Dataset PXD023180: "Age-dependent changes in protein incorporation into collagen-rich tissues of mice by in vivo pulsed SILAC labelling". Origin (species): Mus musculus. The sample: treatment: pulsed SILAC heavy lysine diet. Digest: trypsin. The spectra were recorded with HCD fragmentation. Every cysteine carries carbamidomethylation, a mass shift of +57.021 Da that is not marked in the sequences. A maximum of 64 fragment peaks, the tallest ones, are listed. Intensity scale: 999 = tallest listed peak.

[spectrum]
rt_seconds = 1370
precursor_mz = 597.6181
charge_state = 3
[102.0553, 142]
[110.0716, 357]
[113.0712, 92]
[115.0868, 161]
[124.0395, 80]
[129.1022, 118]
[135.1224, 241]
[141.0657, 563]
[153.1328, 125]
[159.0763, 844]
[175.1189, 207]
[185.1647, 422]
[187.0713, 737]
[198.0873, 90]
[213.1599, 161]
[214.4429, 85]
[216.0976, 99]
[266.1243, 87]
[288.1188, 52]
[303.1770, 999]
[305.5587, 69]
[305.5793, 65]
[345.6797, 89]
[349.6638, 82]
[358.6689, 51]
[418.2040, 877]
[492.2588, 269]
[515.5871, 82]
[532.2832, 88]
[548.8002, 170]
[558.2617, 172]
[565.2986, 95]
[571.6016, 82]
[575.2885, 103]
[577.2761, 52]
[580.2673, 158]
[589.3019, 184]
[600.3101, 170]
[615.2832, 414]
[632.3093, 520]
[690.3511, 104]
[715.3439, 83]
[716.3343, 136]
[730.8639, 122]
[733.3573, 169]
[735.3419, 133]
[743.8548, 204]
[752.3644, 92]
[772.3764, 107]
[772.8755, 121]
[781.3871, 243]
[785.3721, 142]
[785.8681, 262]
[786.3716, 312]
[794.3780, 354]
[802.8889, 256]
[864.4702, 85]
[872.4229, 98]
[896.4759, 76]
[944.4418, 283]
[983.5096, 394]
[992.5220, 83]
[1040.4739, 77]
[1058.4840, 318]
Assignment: GETGLRGDTGNTGR(+0.98)DGAR 90%
PTMs: citrullination on R14; Elemental formula: C68H115N27O30; Error: +1.2 ppm; Matched intensity: 57%; Bond coverage: 10 of 17; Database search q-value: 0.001; Protein match: Collagen alpha-2(I) chain (Col1a2, Q01149); Protein positions: 664-681; Order taken from the database: G1-E2, G4-D8, T9-G10, G16-A17
Peak labels: 303.1770 y3, 418.2040 y4, 159.0763 a2, 187.0713 b2, 632.3093 y6, 615.2832 y6-NH3, 794.3780 y16-NH3^2, 1058.4840 b11, 786.3716 b8, 944.4418 b10, 802.8889 y16^2, 175.1189 y1, 743.8548 y15-NH3^2, 558.2617 y5-NH3, 733.3573 y7, 580.2673 b12^2, 102.0553 immonium E, 716.3343 y7-NH3, 575.2885 y5, 216.0976 internal NT, 752.3644 y15^2, 198.0873 internal NT-H2O, 715.3439 y7-H2O, 1040.4739 b11-H2O, 288.1188 b3, 358.6689 y7-NH3^2